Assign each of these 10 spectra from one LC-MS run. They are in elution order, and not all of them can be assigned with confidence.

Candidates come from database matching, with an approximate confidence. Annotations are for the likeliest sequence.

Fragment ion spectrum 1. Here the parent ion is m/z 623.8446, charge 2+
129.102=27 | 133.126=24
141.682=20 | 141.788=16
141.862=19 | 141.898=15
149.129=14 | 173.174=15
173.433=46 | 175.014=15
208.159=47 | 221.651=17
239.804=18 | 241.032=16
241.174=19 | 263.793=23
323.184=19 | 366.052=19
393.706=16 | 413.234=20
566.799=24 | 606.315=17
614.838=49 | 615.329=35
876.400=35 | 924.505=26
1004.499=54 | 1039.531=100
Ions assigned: 1039.531 -> b8 | 614.838 -> prec-H2O++ | 208.159 -> y2 | 615.329 -> prec-NH3++ | 924.505 -> b7 | 133.126 -> y1-H2O | 323.184 -> y3
Possible identities:
1. R[Label:13C(6)]K[Label:2H(4)]LEEEEDGK[Label:2H(4)] (prob. 30%)
2. anything else (prob. 70%)

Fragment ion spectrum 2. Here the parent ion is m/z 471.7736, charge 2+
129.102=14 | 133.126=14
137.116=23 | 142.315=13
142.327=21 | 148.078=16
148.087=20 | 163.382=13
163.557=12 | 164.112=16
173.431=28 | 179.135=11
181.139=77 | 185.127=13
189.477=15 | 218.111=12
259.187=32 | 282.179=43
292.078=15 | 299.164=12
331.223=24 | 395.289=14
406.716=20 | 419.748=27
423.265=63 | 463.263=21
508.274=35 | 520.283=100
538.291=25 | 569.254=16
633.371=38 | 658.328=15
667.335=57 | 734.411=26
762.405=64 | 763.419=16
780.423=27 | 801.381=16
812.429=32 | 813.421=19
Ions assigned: 520.283 -> b4 | 181.139 -> y1 | 762.405 -> b6 | 423.265 -> y3 | 667.335 -> y5 | 633.371 -> b5 | 259.187 -> b2-NH3 | 812.429 -> y6-NH3 | 734.411 -> a6 | 538.291 -> y4 | 463.263 -> prec-NH3++ | 406.716 -> y6-NH3++ | 164.112 -> y1-NH3
Possible identities:
1. LR[Label:13C(6)]EDLER[Label:13C(6)] (prob. 99%)
Modified residues: a heavy SILAC label on R2 and a heavy SILAC label on R7; Bonds covered: 5 of 6

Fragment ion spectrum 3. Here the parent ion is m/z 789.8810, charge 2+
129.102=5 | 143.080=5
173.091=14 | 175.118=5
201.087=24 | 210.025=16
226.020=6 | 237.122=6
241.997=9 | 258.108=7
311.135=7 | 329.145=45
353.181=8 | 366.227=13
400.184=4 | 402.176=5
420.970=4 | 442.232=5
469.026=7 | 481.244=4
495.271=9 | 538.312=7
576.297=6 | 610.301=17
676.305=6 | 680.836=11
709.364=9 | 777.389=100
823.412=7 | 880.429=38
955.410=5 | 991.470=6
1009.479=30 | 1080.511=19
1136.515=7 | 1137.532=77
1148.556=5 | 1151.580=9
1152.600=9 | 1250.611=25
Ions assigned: 1137.532 -> y11 | 329.145 -> b3 | 880.429 -> y8 | 1009.479 -> y9 | 1250.611 -> y12 | 201.087 -> b2 | 1080.511 -> y10 | 610.301 -> y5 | 173.091 -> a2 | 366.227 -> y3 | 680.836 -> y13-H2O++ | 495.271 -> y4 | 709.364 -> y6 | 258.108 -> int EQ | 823.412 -> y7 | 311.135 -> b3-H2O | 991.470 -> y9-H2O | 442.232 -> b4 | 481.244 -> b5-H2O | 400.184 -> int EGNV
Possible identities:
1. AEQLGAEGNVDESQK[Label:2H(4)] (prob. 99%)
Modified residues: a SILAC label on K15; Bonds covered: 11 of 14; Taxon: Homo sapiens

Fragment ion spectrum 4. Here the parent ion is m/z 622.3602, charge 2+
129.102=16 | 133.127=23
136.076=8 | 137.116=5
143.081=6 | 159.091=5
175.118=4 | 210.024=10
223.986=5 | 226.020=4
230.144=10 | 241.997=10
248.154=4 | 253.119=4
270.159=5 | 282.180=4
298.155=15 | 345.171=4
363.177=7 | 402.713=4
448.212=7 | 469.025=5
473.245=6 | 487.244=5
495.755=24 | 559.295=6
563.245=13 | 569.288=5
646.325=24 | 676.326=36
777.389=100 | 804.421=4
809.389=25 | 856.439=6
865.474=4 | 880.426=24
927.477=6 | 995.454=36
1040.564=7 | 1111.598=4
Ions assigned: 133.127 -> y1-H2O | 136.076 -> immonium Y | 1040.564 -> y10 | 927.477 -> y9 | 856.439 -> y8 | 1111.598 -> y11 | 865.474 -> b9
Possible identities:
1. K[Label:2H(4)]ALAAAGYDVEK[Label:2H(4)] (prob. 90%)
Modified residues: a SILAC label on K1 and a SILAC label on K12; Bonds covered: 5 of 11

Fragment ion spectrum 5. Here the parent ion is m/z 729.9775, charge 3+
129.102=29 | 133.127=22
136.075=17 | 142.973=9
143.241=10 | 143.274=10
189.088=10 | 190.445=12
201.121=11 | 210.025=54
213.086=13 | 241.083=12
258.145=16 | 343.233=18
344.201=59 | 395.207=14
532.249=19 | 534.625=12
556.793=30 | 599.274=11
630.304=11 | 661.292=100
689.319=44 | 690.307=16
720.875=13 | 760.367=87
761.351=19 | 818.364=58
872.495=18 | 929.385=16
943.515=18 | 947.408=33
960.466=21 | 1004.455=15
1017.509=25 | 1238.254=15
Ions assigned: 344.201 -> y2 | 818.364 -> y6 | 689.319 -> y5 | 947.408 -> y7 | 136.075 -> immonium Y | 929.385 -> y7-H2O
Possible identities:
1. QK[Label:2H(4)]FNDSEGDDTEETEDYR[Label:13C(6)] (prob. 60%)
2. anything else (prob. 40%)

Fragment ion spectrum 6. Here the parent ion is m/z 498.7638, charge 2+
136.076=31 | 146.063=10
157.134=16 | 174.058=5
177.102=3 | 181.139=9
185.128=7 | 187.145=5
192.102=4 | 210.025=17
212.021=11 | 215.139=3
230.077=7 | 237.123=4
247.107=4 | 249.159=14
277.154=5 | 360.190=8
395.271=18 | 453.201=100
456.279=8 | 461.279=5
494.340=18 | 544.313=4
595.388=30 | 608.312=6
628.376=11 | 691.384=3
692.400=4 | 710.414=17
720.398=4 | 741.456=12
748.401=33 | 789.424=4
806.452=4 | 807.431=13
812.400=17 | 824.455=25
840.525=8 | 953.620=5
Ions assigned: 748.401 -> y6-CH4SO | 136.076 -> immonium Y | 812.400 -> b7 | 157.134 -> a2 | 185.128 -> b2 | 608.312 -> y4 | 461.279 -> y3 | 544.313 -> y4-CH4SO | 691.384 -> y5-CH4SO
Possible identities:
1. ALGFM[Oxidation]YIR[Label:13C(6)15N(4)] (prob. 70%)
2. anything else (prob. 30%)

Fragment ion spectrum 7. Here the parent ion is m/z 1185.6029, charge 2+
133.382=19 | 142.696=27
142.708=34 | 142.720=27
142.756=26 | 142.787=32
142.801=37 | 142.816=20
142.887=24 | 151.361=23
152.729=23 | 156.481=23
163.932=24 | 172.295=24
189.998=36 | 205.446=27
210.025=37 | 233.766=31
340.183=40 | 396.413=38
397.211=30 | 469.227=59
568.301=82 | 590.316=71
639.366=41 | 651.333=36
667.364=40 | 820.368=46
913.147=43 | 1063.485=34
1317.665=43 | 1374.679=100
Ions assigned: 1374.679 -> y13 | 568.301 -> b5 | 469.227 -> int PEIE | 1317.665 -> y12 | 667.364 -> b6
Possible identities:
1. VPEIEVTVEGPNNNNPQTSAVR[Label:13C(6)] (prob. 60%)
2. anything else (prob. 40%)

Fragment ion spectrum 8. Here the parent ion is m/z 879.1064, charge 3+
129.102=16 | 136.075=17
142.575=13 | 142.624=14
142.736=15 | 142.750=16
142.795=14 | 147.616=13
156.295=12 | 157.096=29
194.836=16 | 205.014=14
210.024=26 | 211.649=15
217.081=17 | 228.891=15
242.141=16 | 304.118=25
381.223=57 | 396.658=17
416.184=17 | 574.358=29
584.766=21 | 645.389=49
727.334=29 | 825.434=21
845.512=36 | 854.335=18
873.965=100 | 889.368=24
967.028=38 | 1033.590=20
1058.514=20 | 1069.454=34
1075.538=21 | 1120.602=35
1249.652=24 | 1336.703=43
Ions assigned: 873.965 -> y17++ | 381.223 -> y3 | 645.389 -> y6 | 1336.703 -> y13 | 967.028 -> y18++ | 845.512 -> y8 | 1120.602 -> y11 | 1069.454 -> b11-H2O | 157.096 -> b2 | 574.358 -> y5 | 889.368 -> b9 | 1249.652 -> y12 | 825.434 -> y16++ | 1033.590 -> y10 | 217.081 -> int DT | 129.102 -> a2
Possible identities:
1. VGAGDTSDWPTVLSESSTTVAGK[Label:13C(6)15N(2)]PEK[Label:13C(6)15N(2)] (prob. 90%)
Modified residues: a heavy SILAC label on K23 and a heavy SILAC label on K26; Bonds covered: 12 of 25; Taxon: Homo sapiens

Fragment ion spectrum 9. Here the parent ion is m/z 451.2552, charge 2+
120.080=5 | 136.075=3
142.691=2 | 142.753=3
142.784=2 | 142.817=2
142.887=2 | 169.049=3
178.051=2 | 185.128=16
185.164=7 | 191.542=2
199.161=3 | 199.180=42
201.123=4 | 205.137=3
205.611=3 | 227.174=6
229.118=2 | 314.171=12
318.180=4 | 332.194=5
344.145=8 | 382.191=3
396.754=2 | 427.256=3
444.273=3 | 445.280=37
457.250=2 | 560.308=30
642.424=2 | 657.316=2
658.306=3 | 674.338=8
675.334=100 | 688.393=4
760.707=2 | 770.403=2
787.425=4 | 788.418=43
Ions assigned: 675.334 -> y5 | 788.418 -> y6 | 199.180 -> a2 | 445.280 -> y3 | 560.308 -> y4 | 185.128 -> y1 | 344.145 -> int LDD | 227.174 -> b2 | 332.194 -> y2 | 120.080 -> immonium F | 201.123 -> int LD-CO | 658.306 -> y5-NH3 | 770.403 -> y6-H2O | 229.118 -> int LD
Possible identities:
1. LLDDLFR[Label:13C(6)15N(4)] (prob. 99%)
Modified residues: a heavy SILAC label on R7; Bonds covered: 6 of 6; Taxon: Homo sapiens

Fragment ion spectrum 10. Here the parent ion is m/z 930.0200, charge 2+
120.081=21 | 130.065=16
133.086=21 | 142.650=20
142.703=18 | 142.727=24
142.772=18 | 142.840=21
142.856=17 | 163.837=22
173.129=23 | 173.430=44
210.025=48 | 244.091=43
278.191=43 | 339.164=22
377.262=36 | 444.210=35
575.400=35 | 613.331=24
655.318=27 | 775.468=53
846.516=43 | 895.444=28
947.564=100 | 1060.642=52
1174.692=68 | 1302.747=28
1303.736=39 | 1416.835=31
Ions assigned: 947.564 -> y9 | 1174.692 -> y11 | 775.468 -> y7 | 1060.642 -> y10 | 846.516 -> y8 | 278.191 -> y2 | 377.262 -> y3 | 444.210 -> b4 | 575.400 -> y5 | 895.444 -> b8-NH3 | 1302.747 -> y12 | 173.129 -> a2
Possible identities:
1. TVNELQNLTAAEVVVPR[Label:13C(6)] (prob. 99%)
Modified residues: a heavy SILAC label on R17; Bonds covered: 10 of 16; Taxon: Homo sapiens

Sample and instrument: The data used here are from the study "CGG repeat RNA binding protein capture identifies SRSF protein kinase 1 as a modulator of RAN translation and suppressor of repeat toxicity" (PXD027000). Taxon: Homo sapiens. The study captures proteins bound to CGG repeat RNA inside cells to find regulators of repeat-associated non-AUG (RAN) translation in FXTAS. HEK293T cells were SILAC-labelled, with light cells expressing a PP7-tagged AUG-nLuc control RNA, medium cells a CGG100 repeat RNA and heavy cells a GGGGCC70 repeat RNA. Tagged RNAs were pulled down via FLAG-tagged PP7 coat protein under basal conditions or after thapsigargin-induced stress, in two independent experiments. Triplex SILAC HEK293T, PP7-tagged RNA baits captured with PCP-3xFLAG on M2 FLAG beads; on-bead DTT reduction and trypsin digestion; 50 cm PepMap C18 nano-LC, 180 min gradient; Orbitrap Fusion. Recorded for this sample: strain: HEK293T; material: cells; extract: FLAG pull-down of PP7-tagged RNA. Protease for the digest: trypsin. The measurements used Orbitrap Fusion as the mass spectrometer and HCD for fragmentation.